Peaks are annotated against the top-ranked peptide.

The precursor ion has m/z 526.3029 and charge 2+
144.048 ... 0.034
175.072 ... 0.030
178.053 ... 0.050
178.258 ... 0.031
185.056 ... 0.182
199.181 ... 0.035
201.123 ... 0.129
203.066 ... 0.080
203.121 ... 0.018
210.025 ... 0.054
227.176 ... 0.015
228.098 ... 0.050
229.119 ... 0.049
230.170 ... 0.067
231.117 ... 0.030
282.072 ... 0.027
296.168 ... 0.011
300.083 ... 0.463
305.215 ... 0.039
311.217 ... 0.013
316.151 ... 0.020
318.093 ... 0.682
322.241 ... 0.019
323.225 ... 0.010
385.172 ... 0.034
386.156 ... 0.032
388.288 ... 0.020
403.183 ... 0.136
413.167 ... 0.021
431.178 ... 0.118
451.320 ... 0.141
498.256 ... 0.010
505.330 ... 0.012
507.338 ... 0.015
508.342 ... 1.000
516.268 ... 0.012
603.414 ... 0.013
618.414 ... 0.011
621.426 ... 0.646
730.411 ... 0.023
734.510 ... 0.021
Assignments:
508.34: y2
318.09: b3
621.43: y3
300.08: b3-18
185.06: b2-18
451.32: y1
403.18: a4
201.12: int. DI-28
431.18: b4
203.07: b2
229.12: int. DI
305.22: cleaved tag
199.18: int. IL-28
175.07: a2
413.17: b4-18
734.51: y4
316.15: int. SDI
227.18: int. IL
603.41: y3-18
Top hit: DSDILGK[+304.2071], probability 0.98
Modified residues: a TMTpro tag on K7
Formula: C39[13C]7H79N9[15N]2O16
Share of listed intensity explained: 87%
Bond coverage: 5 of 6
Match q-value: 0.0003
Order not fixed by the main ion series: D1-S2

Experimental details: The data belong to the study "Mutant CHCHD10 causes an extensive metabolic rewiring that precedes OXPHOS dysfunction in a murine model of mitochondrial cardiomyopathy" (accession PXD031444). Material from Mus musculus was analysed. Sample details: material: heart. The proteins had been digested by trypsin. Spectra were recorded on Orbitrap Fusion Lumos using HCD fragmentation.